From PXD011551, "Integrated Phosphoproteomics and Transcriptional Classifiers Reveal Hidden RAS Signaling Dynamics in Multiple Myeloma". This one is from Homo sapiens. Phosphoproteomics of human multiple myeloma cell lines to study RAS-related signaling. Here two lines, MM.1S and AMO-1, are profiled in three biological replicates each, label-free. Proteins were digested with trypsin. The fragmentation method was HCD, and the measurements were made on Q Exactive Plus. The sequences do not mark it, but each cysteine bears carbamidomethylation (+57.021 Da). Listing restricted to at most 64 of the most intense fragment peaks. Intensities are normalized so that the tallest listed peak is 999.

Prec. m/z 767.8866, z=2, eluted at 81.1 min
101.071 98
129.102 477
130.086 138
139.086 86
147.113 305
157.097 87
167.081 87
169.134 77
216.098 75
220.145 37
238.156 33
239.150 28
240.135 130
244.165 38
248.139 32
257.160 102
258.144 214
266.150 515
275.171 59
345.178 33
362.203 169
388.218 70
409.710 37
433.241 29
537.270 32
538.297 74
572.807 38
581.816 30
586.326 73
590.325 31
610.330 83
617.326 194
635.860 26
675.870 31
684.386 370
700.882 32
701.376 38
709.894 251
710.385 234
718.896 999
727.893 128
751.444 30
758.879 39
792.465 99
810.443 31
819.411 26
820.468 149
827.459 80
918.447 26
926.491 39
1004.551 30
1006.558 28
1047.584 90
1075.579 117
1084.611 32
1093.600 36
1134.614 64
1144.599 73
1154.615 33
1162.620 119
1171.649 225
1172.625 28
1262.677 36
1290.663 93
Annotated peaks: 147.11: y1; 275.17: y2; 362.20: y3; 433.24: y4; 617.33: y6; 827.46: y8; 1084.61: y10; 1171.65: y11; 586.33: y11^2; 635.86: y12^2; 684.39: y13^2; 918.45: b8; 129.10: y1-18; 130.09: y1-17; 257.16: y2-18; 258.14: y2-17; 345.18: y3-17; 810.44: y8-17; 1154.62: y11-17; 675.87: y13-17^2; 167.08: b2-98; 266.15: b3-98; 610.33: b6-98; 820.47: b8-98; 1004.55: b10-98; 538.30: b11-98^2; 1162.62: b12-98; 581.82: b12-98^2; 718.90: precursor-98^2; 758.88: precursor-18^2; 216.10: internal-SQ; 101.07: immonium Q
Call: S(ph)PVSTRPLPSASQK
P(correct): 99%
Formula: C62H108N19O24P
Theoretical neutral mass: 1533.7552 Da
Explained intensity: 69%
Protein: Protein LSM14 homolog A (LSM14A, Q8ND56)
Position in protein: 216-229